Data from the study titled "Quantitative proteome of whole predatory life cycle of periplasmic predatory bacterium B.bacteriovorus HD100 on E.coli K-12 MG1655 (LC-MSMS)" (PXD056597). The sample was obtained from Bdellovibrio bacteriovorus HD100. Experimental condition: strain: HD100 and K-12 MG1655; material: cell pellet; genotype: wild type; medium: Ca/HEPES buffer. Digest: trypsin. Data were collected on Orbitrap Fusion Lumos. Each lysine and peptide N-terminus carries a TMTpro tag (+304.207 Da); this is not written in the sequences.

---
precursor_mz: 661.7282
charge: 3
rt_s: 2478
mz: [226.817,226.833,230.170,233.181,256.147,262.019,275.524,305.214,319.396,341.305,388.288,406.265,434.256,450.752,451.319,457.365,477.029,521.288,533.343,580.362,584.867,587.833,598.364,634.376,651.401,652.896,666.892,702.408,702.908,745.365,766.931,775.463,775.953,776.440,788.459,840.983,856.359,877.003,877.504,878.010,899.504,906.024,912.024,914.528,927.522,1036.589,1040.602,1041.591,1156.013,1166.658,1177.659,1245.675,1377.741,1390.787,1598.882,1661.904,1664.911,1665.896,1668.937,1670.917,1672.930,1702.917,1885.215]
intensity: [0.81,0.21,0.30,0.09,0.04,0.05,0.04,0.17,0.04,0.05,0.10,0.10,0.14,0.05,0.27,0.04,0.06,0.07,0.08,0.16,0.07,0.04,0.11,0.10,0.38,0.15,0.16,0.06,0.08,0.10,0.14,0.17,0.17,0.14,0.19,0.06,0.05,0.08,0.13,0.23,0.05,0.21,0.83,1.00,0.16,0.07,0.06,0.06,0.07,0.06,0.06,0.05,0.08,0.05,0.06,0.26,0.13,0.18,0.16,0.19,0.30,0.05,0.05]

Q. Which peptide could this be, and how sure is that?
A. ESLKEHAEK
Confidence: 0.99

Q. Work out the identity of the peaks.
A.
| m/z | ion |
|---|---|
| 451.319 | y(1) |
| 580.362 | y(2) |
| 651.401 | y(3) |
| 788.459 | y(4) |
| 775.463 | y(8)++ |
| 434.256 | b(1) |
| 521.288 | b(2) |
| 634.376 | b(3) |
| 598.364 | b(5)++ |
| 666.892 | b(6)++ |
| 702.408 | b(7)++ |
| 766.931 | b(8)++ |
| 406.265 | a(1) |
| 305.214 | tag ion |
| 702.908 | b(7)++ isotope |

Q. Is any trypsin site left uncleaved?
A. 1 found, after K4.

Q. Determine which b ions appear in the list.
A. b1, b2, b3, b5, b6, b7 and b8.

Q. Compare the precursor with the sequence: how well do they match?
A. The theoretical m/z is 661.7279, which gives an error of +0.5 ppm.